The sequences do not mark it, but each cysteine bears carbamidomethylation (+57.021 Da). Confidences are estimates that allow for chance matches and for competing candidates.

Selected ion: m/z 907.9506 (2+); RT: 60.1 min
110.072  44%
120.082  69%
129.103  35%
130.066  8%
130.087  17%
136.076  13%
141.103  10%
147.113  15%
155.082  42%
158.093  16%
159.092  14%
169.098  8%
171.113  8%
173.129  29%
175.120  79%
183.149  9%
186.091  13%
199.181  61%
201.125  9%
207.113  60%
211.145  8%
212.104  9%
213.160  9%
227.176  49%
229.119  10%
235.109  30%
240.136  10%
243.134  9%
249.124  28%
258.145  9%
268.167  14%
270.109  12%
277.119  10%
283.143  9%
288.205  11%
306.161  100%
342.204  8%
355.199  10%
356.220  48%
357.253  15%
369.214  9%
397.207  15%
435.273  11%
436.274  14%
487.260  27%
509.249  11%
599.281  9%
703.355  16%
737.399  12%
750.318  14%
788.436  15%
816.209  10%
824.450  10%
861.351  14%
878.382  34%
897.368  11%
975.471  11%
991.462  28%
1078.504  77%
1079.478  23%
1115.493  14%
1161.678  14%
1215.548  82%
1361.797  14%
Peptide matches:
1. LLEMIHSIQNSQDMR: near certain
PTMs: none
Calculated mass: 1813.8815 Da
Mass error: +2.8 ppm
Source protein: BAG family molecular chaperone regulator 2 (BAG2, O95816)
Taxon: Homo sapiens
Precursor neutral mass: 1813.887 Da
Order not shown by the fragments: N10-D13
Identified fragments: 175.120 is y1, 306.161 is y2, 750.318 is y6, 878.382 is y7, 991.462 is y8, 1078.504 is y9, 1215.548 is y10, 227.176 is b2, 356.220 is b3, 487.260 is b4, 737.399 is b6, 158.093 is y1-NH3, 861.351 is y7-NH3, 599.281 is y10-H2O(2+), 199.181 is a2, 173.129 is SI-CO internal, 201.125 is SI internal, 243.134 is LE internal, 110.072 is Imm-H

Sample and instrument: Biological source: Homo sapiens. Fragmentation by HCD.